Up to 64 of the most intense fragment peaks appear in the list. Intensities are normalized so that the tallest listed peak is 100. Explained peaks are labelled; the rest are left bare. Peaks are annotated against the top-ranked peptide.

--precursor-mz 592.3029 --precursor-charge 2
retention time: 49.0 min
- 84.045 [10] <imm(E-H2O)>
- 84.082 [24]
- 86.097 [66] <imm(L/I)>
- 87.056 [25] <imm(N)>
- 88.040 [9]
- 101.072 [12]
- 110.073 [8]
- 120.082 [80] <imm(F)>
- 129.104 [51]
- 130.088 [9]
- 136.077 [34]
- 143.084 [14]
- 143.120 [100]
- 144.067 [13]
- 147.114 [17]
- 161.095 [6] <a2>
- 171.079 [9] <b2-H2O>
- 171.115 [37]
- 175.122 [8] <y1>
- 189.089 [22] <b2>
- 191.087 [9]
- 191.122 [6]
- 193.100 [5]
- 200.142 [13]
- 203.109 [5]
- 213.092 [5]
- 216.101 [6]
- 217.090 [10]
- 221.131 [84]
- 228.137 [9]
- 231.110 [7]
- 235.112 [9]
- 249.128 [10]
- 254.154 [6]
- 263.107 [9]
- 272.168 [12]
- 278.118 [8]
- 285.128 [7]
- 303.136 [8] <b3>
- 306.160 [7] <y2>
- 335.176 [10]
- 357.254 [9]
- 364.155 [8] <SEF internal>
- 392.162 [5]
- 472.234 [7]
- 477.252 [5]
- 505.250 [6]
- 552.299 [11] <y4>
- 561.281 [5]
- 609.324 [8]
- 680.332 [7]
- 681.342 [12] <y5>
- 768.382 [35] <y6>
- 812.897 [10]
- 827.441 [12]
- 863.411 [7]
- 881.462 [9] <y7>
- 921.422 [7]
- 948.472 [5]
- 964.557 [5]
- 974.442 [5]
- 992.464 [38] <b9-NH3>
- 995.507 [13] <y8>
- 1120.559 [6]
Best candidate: STNLSEFVMR
Match probability: 0.99
Monoisotopic mass: 1182.5703 Da
Precursor error: +17.7 ppm
Bond coverage: 7 of 9
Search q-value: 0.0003
Protein: FAST kinase domain-containing protein 5, mitochondrial (FASTKD5, Q7L8L6)
Termini: one end was not made by the enzyme

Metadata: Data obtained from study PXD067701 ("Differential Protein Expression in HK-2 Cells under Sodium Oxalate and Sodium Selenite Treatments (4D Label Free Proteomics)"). The sample comes from Homo sapiens. enzyme=trypsin. Spectra were acquired by HCD fragmentation; the instrument was Q Exactive.